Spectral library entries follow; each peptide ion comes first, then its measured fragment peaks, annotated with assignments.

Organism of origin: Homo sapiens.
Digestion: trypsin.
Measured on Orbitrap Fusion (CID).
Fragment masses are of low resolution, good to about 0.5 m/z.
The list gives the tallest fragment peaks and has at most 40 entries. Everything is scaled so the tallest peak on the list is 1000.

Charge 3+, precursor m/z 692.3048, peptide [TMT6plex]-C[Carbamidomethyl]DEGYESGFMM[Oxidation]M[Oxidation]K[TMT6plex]
335.83 : 278 "y3^2"
376.24 : 467 "y1"
401.27 : 552 "y4^2"
474.90 : 363 "y5^2"
503.33 : 321 "y6^2"
504.23 : 145
523.24 : 604 "y2"
524.22 : 198 "y2+i"
546.99 : 617 "y7^2"
555.13 : 389 "b8-H2O^2"
555.89 : 256
564.70 : 202 "b8^2"
576.19 : 236
602.39 : 303 "y8-H2O^2"
637.93 : 592 "b9^2"
670.30 : 659 "y3"
671.33 : 1000
680.58 : 353
684.25 : 210 "y9-NH3^2 or y9-H2O^2"
686.57 : 339 "prec-H2O^3"
703.75 : 181 "b10^2"
750.73 : 129
761.55 : 192
776.60 : 173
777.27 : 420 "b11^2"
783.28 : 144 "y4-H2O"
801.33 : 429 "y4"
802.26 : 217 "y4+i"
850.44 : 281 "b12^2"
851.17 : 136
854.26 : 165 "b5"
855.39 : 127
983.36 : 267 "b6"
984.31 : 220
1070.32 : 169 "b7"
1127.36 : 297 "b8"
1128.35 : 271
1274.46 : 226 "b9"
1275.44 : 315
1406.53 : 166
Match confidence: 99%

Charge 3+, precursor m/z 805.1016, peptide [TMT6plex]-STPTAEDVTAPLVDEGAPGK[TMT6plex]
376.26 : 82 "y1"
459.29 : 282
529.54 : 85
530.32 : 945 "y3"
531.30 : 233 "y3+i"
557.39 : 56
592.95 : 89 "b10-H2O^2"
601.41 : 99 "y4"
606.58 : 73 "y10^2"
658.50 : 69 "y5"
682.28 : 222
683.23 : 76
740.97 : 369
753.35 : 60
756.66 : 188 "b13^2"
783.59 : 79
784.46 : 66
787.32 : 128 "y6"
788.20 : 68 "y6+i"
793.45 : 65
794.22 : 85
796.59 : 78
799.36 : 91
872.00 : 81
907.14 : 141 "b16^2"
908.07 : 57
917.42 : 165
918.53 : 123
933.67 : 57 "b17-H2O^2"
942.68 : 1000 "b17^2"
943.44 : 213
1001.52 : 66 "y8"
1030.50 : 55 "b8"
1031.45 : 59
1131.60 : 61 "b9"
1202.56 : 335 "b10"
1203.48 : 257 "b10+i"
1211.56 : 58 "y10"
1212.59 : 55 "y10+i"
1480.64 : 84
Match confidence: 99%

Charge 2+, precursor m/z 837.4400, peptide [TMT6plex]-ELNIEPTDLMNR
359.24 : 337 "b1"
472.18 : 236 "b2"
533.19 : 835 "y4"
534.25 : 602
586.24 : 335 "b3"
642.34 : 498
699.28 : 354 "b4"
700.42 : 253
708.36 : 207
780.18 : 286
783.88 : 250
796.81 : 253
797.79 : 769
800.58 : 177 "a5"
801.73 : 224
804.98 : 266
805.83 : 194
811.86 : 193
815.60 : 226
816.61 : 853
820.15 : 342
821.04 : 208
823.25 : 216
828.61 : 807 "prec-H2O^2"
829.36 : 765
830.14 : 174
846.47 : 409 "y7"
847.36 : 442
880.59 : 196
891.23 : 227
892.38 : 219
935.91 : 587
975.52 : 241 "y8"
976.43 : 277
1141.50 : 526 "b8"
1142.53 : 1000
1192.59 : 186
1203.50 : 196
1316.60 : 280
1519.66 : 334
Match confidence: 99%

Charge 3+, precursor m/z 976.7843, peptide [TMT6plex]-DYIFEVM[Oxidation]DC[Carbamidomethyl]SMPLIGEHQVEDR
376.23 : 125
621.26 : 118 "b3"
646.65 : 233 "y11^2"
647.36 : 117
657.17 : 75
783.26 : 96 "y6"
835.73 : 94 "y14^2"
836.41 : 116
897.45 : 113 "b5"
949.74 : 130
951.45 : 79 "y8-H2O"
955.71 : 1000
959.12 : 163
961.74 : 88
964.91 : 97
969.33 : 90 "y8"
983.89 : 197
996.49 : 137 "b6"
1016.02 : 93
1056.80 : 224
1057.46 : 83
1097.39 : 99
1119.60 : 106
1142.60 : 83
1143.36 : 82
1148.20 : 160
1170.16 : 331
1206.17 : 110 "b18^2"
1214.30 : 83
1255.84 : 96 "b19^2"
1258.52 : 105 "b8"
1277.68 : 76
1287.02 : 109
1292.62 : 337 "y11 or y21^2"
1293.60 : 183
1320.62 : 106
1340.82 : 118
1377.81 : 79 "b21^2"
1636.56 : 89 "b11"
1637.62 : 76 "b11+i"
Match confidence: 98%

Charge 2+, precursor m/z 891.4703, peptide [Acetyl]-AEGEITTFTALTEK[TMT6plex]
376.23 : 615 "y1"
428.95 : 94 "b4"
505.21 : 713 "y2"
542.29 : 90 "b5"
606.30 : 708 "y3"
643.26 : 87 "b6"
660.29 : 132
708.39 : 87
719.38 : 464 "y4"
726.24 : 182 "b7-H2O"
790.36 : 360 "y5"
802.61 : 110
847.24 : 122
860.42 : 97
870.47 : 87
873.35 : 1000 "b8-H2O"
874.23 : 110 "b8-H2O+i"
879.34 : 99
882.32 : 483 "prec-H2O^2"
974.35 : 83 "b9-H2O"
980.06 : 214
992.34 : 278 "b9"
1006.64 : 120
1038.52 : 267 "y7"
1045.36 : 631 "b10-H2O"
1063.35 : 103 "b10"
1157.78 : 134
1158.56 : 218 "b11-H2O"
1176.43 : 736 "b11"
1177.45 : 137 "b11+i"
1207.83 : 160
1208.87 : 106
1240.63 : 243 "y9"
1249.45 : 100
1259.38 : 121
1277.48 : 875 "b12"
1278.42 : 130 "b12+i"
1388.54 : 809 "b13-H2O"
1389.50 : 160 "b13-H2O+i"
1406.41 : 106
Match confidence: 99%

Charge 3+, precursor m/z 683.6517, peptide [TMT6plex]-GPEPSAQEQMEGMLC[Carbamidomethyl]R
335.10 : 374 "y2"
375.50 : 141
376.17 : 390
446.22 : 142
448.18 : 627 "y3"
473.30 : 146
491.28 : 185
512.65 : 144 "y8^2"
513.34 : 799 "b8^2 or b3"
548.27 : 249
577.34 : 394 "y9^2 or b9^2"
579.25 : 229 "y4"
636.21 : 669 "y5"
637.18 : 158 "y5+i"
641.28 : 235 "y10^2"
642.87 : 1000 "b10^2"
647.46 : 162
648.68 : 305
662.50 : 520
672.05 : 500
674.15 : 147
674.90 : 434
677.82 : 300 "prec-H2O^3"
698.64 : 189
707.44 : 475 "b11^2"
708.33 : 150
735.81 : 843 "b12^2"
736.47 : 249
742.74 : 480
765.24 : 561 "y6"
768.37 : 193 "b6"
801.48 : 786 "b13^2"
803.34 : 138
857.99 : 798 "b14^2"
896.32 : 399 "y7"
901.40 : 141
938.01 : 242 "b15^2"
1024.38 : 204 "y8"
1025.41 : 193
1153.45 : 200 "y9"
Match confidence: 99%